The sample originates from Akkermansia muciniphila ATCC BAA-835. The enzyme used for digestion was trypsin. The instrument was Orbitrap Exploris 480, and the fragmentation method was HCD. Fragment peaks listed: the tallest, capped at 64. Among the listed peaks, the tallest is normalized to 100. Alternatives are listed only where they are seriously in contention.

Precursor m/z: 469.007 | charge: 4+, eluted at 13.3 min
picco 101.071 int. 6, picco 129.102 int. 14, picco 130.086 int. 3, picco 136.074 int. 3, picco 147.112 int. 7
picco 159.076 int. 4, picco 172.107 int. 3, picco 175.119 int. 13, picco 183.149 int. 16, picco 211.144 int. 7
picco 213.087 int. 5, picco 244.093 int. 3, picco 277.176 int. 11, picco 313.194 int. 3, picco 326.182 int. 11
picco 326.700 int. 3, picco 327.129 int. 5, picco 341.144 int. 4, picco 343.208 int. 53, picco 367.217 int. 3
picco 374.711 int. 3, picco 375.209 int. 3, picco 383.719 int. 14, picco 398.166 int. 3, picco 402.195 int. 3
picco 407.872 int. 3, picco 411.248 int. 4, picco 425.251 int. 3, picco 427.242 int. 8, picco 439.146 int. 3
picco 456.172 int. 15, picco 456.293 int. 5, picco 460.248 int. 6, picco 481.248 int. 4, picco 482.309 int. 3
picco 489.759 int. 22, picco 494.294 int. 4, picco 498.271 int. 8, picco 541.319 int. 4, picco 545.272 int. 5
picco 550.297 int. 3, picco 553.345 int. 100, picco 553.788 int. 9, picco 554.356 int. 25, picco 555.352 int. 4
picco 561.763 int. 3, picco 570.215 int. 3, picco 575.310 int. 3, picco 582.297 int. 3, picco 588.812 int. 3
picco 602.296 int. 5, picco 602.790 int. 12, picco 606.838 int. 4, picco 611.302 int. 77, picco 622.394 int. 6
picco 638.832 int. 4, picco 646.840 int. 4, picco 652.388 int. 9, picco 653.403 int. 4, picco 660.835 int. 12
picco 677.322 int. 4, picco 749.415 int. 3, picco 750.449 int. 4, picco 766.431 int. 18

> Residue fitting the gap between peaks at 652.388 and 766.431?
Here the gap is 114.043, a match for asparagine (N) with its residue mass of 114.043.

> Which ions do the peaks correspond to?
y1 +R = 175.119, y3 +PA = 343.208, y3^2 = 172.107, y4 +I = 456.293, y5 +P = 553.345, y5^2 = 277.176, b4 = 427.242, b6 +PK = 652.388, b6^2 = 326.700, b7 +N = 766.431, b7^2 = 383.719, b9^2 +PD = 489.759, b10^2 +Q = 553.788, b11^2 +D = 611.302, b11^3 = 407.872, b12^2 +V = 660.835, y3-17 = 326.182, b7-18^2 = 374.711, b7-17^2 = 375.209, b9-17^2 = 481.248, b10-17^2 = 545.272, b11-18^2 = 602.296, b11-17^2 = 602.790, a2 = 129.102, int PI-28 = 183.149, int PI = 211.144, int PD = 213.087, int DQ = 244.093, int NPD = 327.129, int PDQ = 341.144, int PDQD = 456.172, imm(Q) = 101.071

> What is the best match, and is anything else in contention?
VGRNPKNPDQDVPIPAR
Confidence in the match: confident, 99%
Also possible: none

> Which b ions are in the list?
b4, b6, b7, b9, b10, b11 and b12.